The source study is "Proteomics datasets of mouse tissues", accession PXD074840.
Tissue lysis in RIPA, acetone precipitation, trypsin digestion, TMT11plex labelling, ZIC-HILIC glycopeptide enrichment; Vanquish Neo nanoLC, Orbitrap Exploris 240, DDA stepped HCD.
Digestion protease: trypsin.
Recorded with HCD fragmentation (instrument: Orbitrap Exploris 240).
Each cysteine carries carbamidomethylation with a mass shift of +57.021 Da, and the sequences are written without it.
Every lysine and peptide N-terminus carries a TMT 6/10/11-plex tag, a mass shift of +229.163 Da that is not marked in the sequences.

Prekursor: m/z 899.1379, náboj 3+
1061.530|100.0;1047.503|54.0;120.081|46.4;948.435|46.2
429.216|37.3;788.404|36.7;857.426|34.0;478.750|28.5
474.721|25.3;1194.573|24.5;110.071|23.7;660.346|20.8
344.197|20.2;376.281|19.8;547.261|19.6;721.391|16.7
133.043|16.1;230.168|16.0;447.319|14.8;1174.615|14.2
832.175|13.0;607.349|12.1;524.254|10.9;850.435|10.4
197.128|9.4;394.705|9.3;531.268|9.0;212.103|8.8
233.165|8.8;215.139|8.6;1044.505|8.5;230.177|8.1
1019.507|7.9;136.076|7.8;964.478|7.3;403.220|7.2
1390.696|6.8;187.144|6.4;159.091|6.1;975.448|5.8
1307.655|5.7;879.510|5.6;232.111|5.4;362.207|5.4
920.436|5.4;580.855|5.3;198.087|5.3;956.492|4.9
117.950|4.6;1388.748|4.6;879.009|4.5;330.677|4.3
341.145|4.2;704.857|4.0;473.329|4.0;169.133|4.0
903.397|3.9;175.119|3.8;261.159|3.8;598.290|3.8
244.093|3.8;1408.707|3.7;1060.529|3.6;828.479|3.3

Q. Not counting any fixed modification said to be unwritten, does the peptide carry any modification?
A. The answer is no.

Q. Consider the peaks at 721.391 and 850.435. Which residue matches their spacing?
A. They sit 129.044 apart, and that matches glutamate (E) (residue mass 129.043).

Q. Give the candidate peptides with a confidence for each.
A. SDDLQCVFITLLPNENCAK
Posterior probability: 0.90
Also possible: none

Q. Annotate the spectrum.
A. 120.081 is Imm-F; 133.043 is Imm-C(cam); 187.144 is int IT-CO; 197.128 is int IT-H2O; 212.103 is int PN; 215.139 is int IT; 233.165 is int FI-CO; 244.093 is int NE; 261.159 is int FI; 341.145 is int PNE; 344.197 is int FIT-H2O; 362.207 is int FIT; 376.281 is y1; 447.319 is y2; 531.268 is y7²⁺; 547.261 is b3; 607.349 is y3; 660.346 is b4; 721.391 is y4; 788.404 is b5; 850.435 is y5; 920.436 is a6; 948.435 is b6; 964.478 is y6; 1019.507 is a7; 1044.505 is y7-NH3; 1047.503 is b7; 1061.530 is y7; 1174.615 is y8; 1194.573 is b8; 1307.655 is b9; 1388.748 is y10; 1390.696 is b10-H2O; 1408.707 is b10

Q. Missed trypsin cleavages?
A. No, none.

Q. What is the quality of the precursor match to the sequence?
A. Using the theoretical m/z of 899.1327, one obtains an error of +5.8 ppm.